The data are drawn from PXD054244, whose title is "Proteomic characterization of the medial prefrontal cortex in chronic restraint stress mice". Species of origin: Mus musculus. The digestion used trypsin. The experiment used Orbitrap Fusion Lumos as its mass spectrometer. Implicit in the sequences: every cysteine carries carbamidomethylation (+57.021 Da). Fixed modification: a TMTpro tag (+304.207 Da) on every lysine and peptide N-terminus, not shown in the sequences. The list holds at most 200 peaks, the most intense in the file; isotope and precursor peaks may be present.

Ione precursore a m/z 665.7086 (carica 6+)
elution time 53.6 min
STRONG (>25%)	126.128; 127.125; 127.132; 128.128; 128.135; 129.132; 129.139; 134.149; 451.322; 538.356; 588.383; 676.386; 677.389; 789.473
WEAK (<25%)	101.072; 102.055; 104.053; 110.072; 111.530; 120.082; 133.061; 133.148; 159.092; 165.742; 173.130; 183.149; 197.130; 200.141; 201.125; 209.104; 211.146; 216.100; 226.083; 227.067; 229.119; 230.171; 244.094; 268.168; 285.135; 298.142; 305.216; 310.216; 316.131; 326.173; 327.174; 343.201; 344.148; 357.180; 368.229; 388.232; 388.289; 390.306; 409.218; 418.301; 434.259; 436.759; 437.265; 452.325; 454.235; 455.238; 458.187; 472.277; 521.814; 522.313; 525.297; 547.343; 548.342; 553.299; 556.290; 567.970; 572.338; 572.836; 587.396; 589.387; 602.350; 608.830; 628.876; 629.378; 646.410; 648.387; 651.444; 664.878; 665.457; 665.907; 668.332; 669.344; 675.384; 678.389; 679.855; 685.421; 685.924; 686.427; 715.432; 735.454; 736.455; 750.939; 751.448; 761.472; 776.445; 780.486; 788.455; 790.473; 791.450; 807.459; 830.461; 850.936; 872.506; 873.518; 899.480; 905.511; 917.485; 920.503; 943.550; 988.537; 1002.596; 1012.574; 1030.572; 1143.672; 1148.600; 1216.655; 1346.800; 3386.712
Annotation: {"676.386": "b(3)", "127.125": "reporter", "789.473": "b(4)", "134.149": "reporter", "126.128": "reporter", "127.132": "reporter", "128.128": "reporter", "129.139": "reporter", "128.135": "reporter", "588.383": "y(2)", "451.322": "y(1)", "129.132": "reporter", "677.389": "b(3) 13C", "547.343": "b(2)", "735.454": "y(3)", "183.149": "internal IP-CO", "572.338": "y(7)^2", "326.173": "internal PLD", "628.876": "y(8)^2", "418.301": "b(1)", "790.473": "b(4) 13C", "110.072": "immonium H", "102.055": "immonium E", "872.506": "y(4)", "305.216": "whole tag", "244.094": "internal DQ", "685.421": "y(9)^2", "454.235": "internal PLDQ", "648.387": "a(3)", "572.836": "y(7)^2 13C", "761.472": "a(4)", "211.146": "internal IP", "472.277": "y(5)^2", "589.387": "y(2) 13C", "436.759": "y(4)^2", "201.125": "internal TV", "629.378": "y(8)^2 13C", "943.550": "y(5)", "668.332": "internal PLDQVD", "736.455": "y(3) 13C", "685.924": "y(9)^2 13C", "521.814": "y(6)^2", "548.342": "internal DK", "390.306": "a(1)", "285.135": "internal HF", "120.082": "immonium F", "229.119": "internal LD", "807.459": "y(15)^3", "553.299": "internal PLDQV", "1143.672": "y(7)", "104.053": "immonium M", "678.389": "b(3) 13C2", "750.939": "y(10)^2", "452.325": "y(1) 13C", "209.104": "internal AH", "455.238": "internal PLDQ 13C", "357.180": "internal LDQ", "437.265": "y(4)^2 13C", "327.174": "internal PLD 13C", "368.229": "y(3)^2", "216.100": "internal DQ-CO", "522.313": "y(6)^2 13C", "344.148": "internal DID", "409.218": "internal TVAH", "173.130": "internal TV-CO", "686.427": "y(9)^2 13C2", "101.072": "immonium Q", "133.148": "reporter"}
Top candidate: IEEIPLDQVDIDKENEMLITVAHFHK
Conf.: firm
Modified residues: only the fixed ones; Monoisotopic mass: 3988.1801 Da; Bond coverage: 15 of 25